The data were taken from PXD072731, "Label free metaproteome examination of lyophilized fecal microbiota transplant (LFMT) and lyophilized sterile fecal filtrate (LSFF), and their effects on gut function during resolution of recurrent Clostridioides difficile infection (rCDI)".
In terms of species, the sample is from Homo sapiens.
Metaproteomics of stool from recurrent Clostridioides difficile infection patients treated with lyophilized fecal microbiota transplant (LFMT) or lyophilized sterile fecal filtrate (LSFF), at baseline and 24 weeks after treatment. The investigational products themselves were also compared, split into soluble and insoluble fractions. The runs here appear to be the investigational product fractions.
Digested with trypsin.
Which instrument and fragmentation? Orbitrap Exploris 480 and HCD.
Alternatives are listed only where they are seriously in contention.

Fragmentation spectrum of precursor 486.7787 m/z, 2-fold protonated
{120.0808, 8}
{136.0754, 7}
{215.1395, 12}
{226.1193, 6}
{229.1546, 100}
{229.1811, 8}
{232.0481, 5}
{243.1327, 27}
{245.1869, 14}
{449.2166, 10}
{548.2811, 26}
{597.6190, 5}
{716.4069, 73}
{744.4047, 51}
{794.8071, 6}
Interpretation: RYEVPVPL
Assignment confidence: 0.75
Could also be: none of these 0.25
Neutral mass: 971.543 Da
Peak assignments:
ion	m/z
y2	229.15
b3	449.22
b4	548.28
b6	744.40
a6	716.41
immonium Y	136.08